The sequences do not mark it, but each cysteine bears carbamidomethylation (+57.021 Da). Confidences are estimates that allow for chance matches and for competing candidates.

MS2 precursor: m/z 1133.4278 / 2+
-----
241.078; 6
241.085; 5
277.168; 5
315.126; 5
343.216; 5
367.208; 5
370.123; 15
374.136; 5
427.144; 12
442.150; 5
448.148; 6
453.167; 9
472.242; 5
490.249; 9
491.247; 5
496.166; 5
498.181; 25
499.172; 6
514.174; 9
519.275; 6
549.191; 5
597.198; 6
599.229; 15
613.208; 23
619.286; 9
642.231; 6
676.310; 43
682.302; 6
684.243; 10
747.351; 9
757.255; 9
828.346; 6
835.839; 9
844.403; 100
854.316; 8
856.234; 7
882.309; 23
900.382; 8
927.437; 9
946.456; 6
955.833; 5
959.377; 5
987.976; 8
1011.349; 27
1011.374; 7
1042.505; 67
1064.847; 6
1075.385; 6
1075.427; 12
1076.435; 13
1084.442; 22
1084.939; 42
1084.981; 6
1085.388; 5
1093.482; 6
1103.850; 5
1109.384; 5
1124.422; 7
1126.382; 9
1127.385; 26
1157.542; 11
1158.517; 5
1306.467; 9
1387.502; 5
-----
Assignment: (-17.03)-QEEGADAS(+79.97)EEDPTPAGEEDVK (prob. 99%)
Theoretical neutral mass: 2264.8482 Da | Explained intensity: 63% | Backbone bonds with an ion: 13 of 20
Matched peaks: b2 241.09, b3 370.12, b4 427.14, y4-H2O 472.24, y4 490.25, b5 498.18, int PAGEED 599.23, b6 613.21, y5 619.29, y6 676.31, b7 684.24, y7 747.35, y8 844.40, b9-H3PO4 882.31, y9-H2O 927.44, b10-H3PO4 1011.35, y10 1042.51, p-H3PO4++ 1084.44, p-H3PO4++ M+1 1084.94, p-H2O++ 1124.42, b11-H3PO4 1126.38, y11 1157.54

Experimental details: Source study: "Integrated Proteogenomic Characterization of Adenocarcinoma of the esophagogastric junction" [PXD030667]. The sample comes from Homo sapiens. Protease for the digest: trypsin. Measured on autoflex.